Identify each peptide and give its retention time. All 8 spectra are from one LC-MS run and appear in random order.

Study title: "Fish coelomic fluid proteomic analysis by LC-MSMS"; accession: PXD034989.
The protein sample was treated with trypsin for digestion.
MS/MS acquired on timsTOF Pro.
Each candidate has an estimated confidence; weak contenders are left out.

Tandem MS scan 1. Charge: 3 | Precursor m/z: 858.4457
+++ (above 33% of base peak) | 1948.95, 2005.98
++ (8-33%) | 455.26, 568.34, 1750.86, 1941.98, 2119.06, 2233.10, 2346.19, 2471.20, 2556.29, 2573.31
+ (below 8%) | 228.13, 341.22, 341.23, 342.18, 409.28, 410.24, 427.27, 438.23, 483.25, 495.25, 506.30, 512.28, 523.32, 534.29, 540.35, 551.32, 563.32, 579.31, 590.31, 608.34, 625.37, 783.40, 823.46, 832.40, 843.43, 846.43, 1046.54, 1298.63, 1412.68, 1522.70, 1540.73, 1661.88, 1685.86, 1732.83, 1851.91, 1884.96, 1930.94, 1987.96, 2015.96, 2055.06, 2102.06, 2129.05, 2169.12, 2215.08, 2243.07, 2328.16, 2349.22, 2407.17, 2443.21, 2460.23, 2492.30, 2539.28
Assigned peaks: 832.40: y6, 1046.54: y8 +LT, 1298.63: y10 +HD, 1540.73: y12 +QN, 1750.86: y14 +PI, 1851.91: y15 +T, 1948.95: y16 +P, 2005.98: y17 +G, 2119.06: y18 +L, 2233.10: y19 +N, 2346.19: y20 +L, 2460.23: y21 +N, 228.13: b2 +IN, 341.22: b3 +L, 455.26: b4 +N, 568.34: b5 +L, 625.37: b6 +G, 823.46: b8 +PT, 1522.70: y12-H2O, 1732.83: y14-H2O, 1884.96: y16-CH4SO, 1930.94: y16-H2O, 1941.98: y17-CH4SO, 1987.96: y17-H2O, 2055.06: y18-CH4SO, 2102.06: y18-NH3, 2169.12: y19-CH4SO, 2215.08: y19-H2O, 2328.16: y20-H2O, 2443.21: y21-NH3, 438.23: b4-NH3, 551.32: b5-NH3, 608.34: b6-NH3, 540.35: a5, 2573.31: p, 342.18: internal-NLN
Matches:
#1 INLNLGPTPIQNHDLTYM[Oxidation]FLSR - 0.99
Eluted at 80.6 min

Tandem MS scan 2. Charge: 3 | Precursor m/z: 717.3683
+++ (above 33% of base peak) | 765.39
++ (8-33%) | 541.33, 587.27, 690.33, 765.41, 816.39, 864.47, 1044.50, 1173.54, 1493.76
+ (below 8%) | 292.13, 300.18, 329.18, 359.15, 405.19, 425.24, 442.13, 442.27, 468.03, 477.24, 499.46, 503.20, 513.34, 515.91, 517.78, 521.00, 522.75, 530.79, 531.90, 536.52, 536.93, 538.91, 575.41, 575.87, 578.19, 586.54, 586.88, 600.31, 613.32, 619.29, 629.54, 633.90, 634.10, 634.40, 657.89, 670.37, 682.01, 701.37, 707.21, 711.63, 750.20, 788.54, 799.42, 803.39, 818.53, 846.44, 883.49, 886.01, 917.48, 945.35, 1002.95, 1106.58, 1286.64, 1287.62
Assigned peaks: 765.39: y7, 864.47: y8 +V, 1106.58: y10 +EL, 329.18: b3 +KAE, 442.27: b4 +L, 541.33: b5 +V, 701.37: b6 +C[Carbamidomethyl], 816.39: b7 +D, 1044.50: b9 +VE, 522.75: b9²⁺, 1173.54: b10 +E, 587.27: b10²⁺, 1286.64: b11 +L, 846.44: y8-H2O, 425.24: b4-NH3, 513.34: a5, 619.29: internal-PGFMSV
Matches:
#1 KAELVC[Carbamidomethyl]DVEELVPGFMSVK - 0.99
Eluted at 89.0 min

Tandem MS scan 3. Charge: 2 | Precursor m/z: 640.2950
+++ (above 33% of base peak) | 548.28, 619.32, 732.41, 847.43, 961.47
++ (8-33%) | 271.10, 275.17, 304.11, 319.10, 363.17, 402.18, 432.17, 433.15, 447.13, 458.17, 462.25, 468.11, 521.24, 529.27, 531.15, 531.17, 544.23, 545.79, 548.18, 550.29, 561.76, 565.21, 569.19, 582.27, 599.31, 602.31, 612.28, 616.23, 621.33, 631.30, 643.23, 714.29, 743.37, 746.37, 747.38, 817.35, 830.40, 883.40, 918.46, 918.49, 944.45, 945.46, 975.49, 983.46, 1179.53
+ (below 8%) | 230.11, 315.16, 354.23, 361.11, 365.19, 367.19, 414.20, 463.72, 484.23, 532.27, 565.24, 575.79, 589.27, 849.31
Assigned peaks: 275.17: y2 +QK, 548.28: y4 +C[Carbamidomethyl]L, 619.32: y5 +A, 732.41: y6 +L, 847.43: y7 +D, 961.47: y8 +N, 433.15: b4, 548.18: b5 +D, 830.40: y7-NH3, 944.45: y8-NH3, 531.15: b5-NH3, 714.29: b7-H2O, 414.20: internal-NDLA, 447.13: internal-GC[Carbamidomethyl]ND
Matches:
#1 TGC[Carbamidomethyl]NDLAC[Carbamidomethyl]LQK - 0.99
Probable second peptide in the scan: TDSGATFHVGMR (2+), giving 304.11: b3, 432.17: b5, 462.25: y4, 599.31: y5, 746.37: y6, 817.35: b8, 918.46: y8, 975.49: y9
Eluted at 26.6 min

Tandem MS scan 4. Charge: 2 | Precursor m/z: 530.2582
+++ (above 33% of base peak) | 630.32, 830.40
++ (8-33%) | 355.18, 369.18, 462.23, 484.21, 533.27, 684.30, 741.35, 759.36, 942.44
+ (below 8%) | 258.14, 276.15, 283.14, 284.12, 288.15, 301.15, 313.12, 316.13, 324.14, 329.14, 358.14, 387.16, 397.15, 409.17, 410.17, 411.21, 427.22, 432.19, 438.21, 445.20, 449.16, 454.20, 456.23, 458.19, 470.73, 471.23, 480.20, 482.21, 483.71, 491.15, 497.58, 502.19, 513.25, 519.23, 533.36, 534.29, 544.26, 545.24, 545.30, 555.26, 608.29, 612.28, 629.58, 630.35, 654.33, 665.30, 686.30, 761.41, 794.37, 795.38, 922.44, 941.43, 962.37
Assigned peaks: 276.15: y2 +EK, 462.23: y3 +W, 533.27: y4 +A, 630.32: y5 +P, 759.36: y6 +E, 830.40: y7 +A, 301.15: b3 +TQA, 258.14: y2-H2O, 445.20: y3-NH3, 741.35: y6-H2O, 941.43: y8-NH3, 470.73: y8-H2O²⁺, 283.14: b3-H2O, 284.12: b3-NH3, 316.13: internal-WE, 355.18: internal-PAW, 369.18: internal-AEPA, 484.21: internal-EPAW
Matches:
#1 TQAEPAWEK - 0.99
Eluted at 16.1 min

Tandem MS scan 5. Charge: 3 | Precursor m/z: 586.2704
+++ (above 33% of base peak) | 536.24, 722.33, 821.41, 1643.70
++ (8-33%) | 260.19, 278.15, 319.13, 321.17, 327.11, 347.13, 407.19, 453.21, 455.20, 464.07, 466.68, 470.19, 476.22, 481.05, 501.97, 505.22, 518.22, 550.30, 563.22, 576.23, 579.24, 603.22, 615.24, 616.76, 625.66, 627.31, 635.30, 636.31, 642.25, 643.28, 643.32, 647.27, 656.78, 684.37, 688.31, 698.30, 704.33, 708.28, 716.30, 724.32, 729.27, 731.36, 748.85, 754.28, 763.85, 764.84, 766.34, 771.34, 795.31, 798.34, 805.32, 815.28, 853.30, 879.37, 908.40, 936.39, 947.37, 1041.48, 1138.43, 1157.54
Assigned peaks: 278.15: y2 +MK, 407.19: y3 +E, 536.24: y4 +E, 635.30: y5 +V, 722.33: y6 +S, 821.41: y7 +V, 1041.48: y9 +GY, 764.84: y13²⁺, 1643.70: y14 +D, 716.30: b6, 936.39: b8 +GY, 518.22: y4-H2O, 698.30: b6-H2O, 688.31: a6, 908.40: a8
Matches:
#1 IDEDKDGYVSVEEMK - 0.99
Eluted at 39.0 min

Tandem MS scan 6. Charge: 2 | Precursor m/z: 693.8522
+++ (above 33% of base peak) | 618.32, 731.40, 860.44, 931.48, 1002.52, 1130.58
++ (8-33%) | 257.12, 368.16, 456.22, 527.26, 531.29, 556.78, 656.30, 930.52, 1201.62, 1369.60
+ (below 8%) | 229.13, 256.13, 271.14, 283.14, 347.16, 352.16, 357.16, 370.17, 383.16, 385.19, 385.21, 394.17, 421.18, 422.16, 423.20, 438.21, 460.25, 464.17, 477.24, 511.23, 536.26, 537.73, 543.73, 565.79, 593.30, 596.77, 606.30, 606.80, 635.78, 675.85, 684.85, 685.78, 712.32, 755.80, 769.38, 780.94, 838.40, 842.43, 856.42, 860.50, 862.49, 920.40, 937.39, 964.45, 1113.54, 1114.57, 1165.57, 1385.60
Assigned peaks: 347.16: y3 +GDR, 460.25: y4 +I, 531.29: y5 +A, 618.32: y6 +S, 731.40: y7 +L, 860.44: y8 +E, 931.48: y9 +A, 1002.52: y10 +A, 1130.58: y11 +Q, 565.79: y11²⁺, 1201.62: y12 +A, 257.12: b3 +NAA, 385.19: b4 +Q, 456.22: b5 +A, 527.26: b6 +A, 656.30: b7 +E, 769.38: b8 +L, 856.42: b9 +S, 842.43: y8-H2O, 1113.54: y11-NH3, 556.78: y11-H2O²⁺, 368.16: b4-NH3, 438.21: b5-H2O, 838.40: b9-H2O, 229.13: a3, 684.85: p-H2O²⁺, 271.14: internal-AAQ
Matches:
#1 NAAQAAELSAIGDR - 0.99
Eluted at 38.6 min

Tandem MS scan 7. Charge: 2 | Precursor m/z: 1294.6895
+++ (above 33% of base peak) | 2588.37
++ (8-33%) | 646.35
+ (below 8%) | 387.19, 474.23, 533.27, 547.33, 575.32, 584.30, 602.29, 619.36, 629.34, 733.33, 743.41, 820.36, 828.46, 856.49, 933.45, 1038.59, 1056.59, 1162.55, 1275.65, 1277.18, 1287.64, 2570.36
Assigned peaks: 387.19: y3 +PDR, 474.23: y4 +S, 602.29: y6 +GA, 733.33: y7 +M, 820.36: y8 +S, 933.45: y9 +L, 1162.55: y11 +TQ, 1275.65: y12 +L, 575.32: b5, 646.35: b6 +A, 743.41: b7 +P, 856.49: b8 +I, 1056.59: b10 +SI, 1038.59: b10-H2O, 547.33: a5, 2588.37: p
Matches:
#1 TNVFLAPISISAVLTQLSMGASPDR - 0.99
Eluted at 101.2 min

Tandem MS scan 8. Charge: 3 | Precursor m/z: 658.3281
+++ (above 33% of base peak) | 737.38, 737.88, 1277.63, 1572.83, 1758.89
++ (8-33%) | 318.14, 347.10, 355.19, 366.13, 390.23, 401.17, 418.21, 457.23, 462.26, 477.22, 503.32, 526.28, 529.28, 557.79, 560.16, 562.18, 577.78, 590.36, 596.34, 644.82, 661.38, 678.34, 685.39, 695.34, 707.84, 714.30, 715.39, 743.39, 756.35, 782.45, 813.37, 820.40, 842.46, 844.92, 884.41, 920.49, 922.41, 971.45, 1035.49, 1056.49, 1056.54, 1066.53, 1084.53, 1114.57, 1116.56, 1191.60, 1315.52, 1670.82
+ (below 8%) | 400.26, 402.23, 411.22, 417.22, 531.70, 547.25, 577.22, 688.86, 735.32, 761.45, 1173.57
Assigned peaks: 390.23: y4, 503.32: y5 +I, 590.36: y6 +S, 661.38: y7 +A, 920.49: y9 +C[Carbamidomethyl]V, 529.28: y10²⁺ +H, 1114.57: y11 +G, 557.79: y11²⁺, 1277.63: y12 +Y, 688.86: y13²⁺ +V, 737.38: y14²⁺ +P, 1572.83: y15 +V, 1758.89: y17 +AD, 401.17: b4, 1670.82: y16-NH3, 678.34: b7-H2O, 1035.49: b10-H2O, 411.22: internal-DVPV, 417.22: internal-PVYG, 714.30: internal-PVYGHC[Carbamidomethyl], 737.88: y14²⁺ iso1
Matches:
#1 DVADVPVYGHC[Carbamidomethyl]VASISVGK - 0.99
Eluted at 61.7 min